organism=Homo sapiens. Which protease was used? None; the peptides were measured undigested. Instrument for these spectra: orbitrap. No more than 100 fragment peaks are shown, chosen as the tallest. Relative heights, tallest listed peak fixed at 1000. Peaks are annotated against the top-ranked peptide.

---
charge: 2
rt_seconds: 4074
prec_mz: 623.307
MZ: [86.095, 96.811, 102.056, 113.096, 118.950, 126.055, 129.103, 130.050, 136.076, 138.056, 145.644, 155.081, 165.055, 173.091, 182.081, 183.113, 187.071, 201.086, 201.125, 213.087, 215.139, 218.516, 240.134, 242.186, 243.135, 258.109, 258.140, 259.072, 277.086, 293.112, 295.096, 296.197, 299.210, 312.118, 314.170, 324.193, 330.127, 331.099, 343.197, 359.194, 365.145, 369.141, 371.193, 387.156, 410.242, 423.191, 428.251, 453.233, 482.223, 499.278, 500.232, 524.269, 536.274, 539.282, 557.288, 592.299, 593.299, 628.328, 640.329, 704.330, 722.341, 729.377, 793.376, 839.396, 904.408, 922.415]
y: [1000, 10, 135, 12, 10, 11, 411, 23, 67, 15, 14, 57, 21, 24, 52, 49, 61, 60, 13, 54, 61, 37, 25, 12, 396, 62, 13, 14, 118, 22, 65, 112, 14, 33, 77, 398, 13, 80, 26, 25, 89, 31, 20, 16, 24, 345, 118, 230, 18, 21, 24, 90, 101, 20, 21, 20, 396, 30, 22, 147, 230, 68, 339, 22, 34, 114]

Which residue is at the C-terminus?
M, that is, methionine.

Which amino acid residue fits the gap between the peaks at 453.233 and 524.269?
gap=71.036; residue=alanine (A); residue mass=71.037

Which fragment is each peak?
86.095 immonium L/I | 102.056 immonium E | 173.091 int(EA-CO) | 183.113 a2 | 187.071 int(EG) | 201.086 int(EA) | 215.139 int(IE-CO) | 242.186 int(LK) | 243.135 int(IE) | 258.109 int(AEG) | 277.086 y2-H2O | 295.096 y2 | 296.197 a3 | 299.210 int(GLK) | 312.118 int(EAE-H2O) | 314.170 int(IEA) | 324.193 b3 | 330.127 int(EAE) | 359.194 y3-CH4SO | 371.193 int(AEGL) | 423.191 y3 | 428.251 int(EGLK) | 453.233 b4 | 524.269 b5 | 536.274 y4 | 593.299 y5 | 704.330 y6-H2O | 722.341 y6 | 729.377 y7-CH4SO | 793.376 y7 | 904.408 y8-H2O | 922.415 y8

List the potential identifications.
* [Gln->pyro-Glu]-QVIEAEGLKEM[Oxidation] | 99%

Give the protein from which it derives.
Polycomb group protein ASXL1 (ASXL1, Q8IXJ9), residues 36 to 46.

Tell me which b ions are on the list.
b3, b4 and b5.

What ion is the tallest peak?
The ion immonium L/I accounts for m/z 86.095: the immonium ion of leucine or isoleucine.

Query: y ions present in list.
y2, y3, y4, y5, y6, y7 and y8.